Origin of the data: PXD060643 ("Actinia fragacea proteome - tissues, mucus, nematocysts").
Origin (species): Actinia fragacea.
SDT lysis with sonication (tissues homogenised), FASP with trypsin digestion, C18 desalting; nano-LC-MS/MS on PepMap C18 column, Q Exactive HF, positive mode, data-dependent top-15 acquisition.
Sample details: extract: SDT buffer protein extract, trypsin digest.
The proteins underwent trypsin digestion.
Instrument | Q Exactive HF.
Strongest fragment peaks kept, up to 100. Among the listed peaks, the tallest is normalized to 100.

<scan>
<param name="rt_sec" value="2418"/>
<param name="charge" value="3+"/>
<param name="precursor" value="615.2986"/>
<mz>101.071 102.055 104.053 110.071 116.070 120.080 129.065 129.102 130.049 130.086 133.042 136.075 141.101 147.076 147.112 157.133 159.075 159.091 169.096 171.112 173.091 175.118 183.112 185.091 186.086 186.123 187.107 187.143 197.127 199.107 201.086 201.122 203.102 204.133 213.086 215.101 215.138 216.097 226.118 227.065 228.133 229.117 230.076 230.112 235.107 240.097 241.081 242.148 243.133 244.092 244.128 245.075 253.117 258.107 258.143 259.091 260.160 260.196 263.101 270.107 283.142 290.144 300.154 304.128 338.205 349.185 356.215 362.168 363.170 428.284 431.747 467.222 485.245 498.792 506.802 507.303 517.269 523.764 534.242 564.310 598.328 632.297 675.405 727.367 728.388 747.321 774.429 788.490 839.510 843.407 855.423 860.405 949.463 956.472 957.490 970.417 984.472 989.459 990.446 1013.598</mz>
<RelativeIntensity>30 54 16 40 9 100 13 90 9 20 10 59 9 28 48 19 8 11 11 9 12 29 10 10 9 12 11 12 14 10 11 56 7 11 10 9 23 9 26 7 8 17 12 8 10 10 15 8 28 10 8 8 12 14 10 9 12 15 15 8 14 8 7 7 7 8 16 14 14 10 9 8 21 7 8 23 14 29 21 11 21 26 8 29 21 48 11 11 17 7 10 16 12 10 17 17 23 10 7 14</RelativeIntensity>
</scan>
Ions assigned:
m/z 175.118: y1 +R
m/z 290.144: y2 +D
m/z 517.269: y4 +LN
m/z 632.297: y5 +D
m/z 747.321: y6 +D
m/z 860.405: y7 +L
m/z 485.245: b4
m/z 598.328: b5 +L
m/z 727.367: b6 +E
m/z 855.423: b7 +Q
m/z 984.472: b8 +E
m/z 956.472: a8
m/z 101.071: immonium Q
m/z 102.055: immonium E
Best hit: ARQELEQELDDLNDR
ID confidence: fairly high
Chemical formula: C74H122N24O31 | Share of listed intensity explained: 20% | Bond coverage: 10 of 14 | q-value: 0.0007 | Protein: Myosin heavy chain, striated muscle-like isoform X1 (LOC116299520, A0A6P8IE54) | Measured neutral mass: 1842.874 Da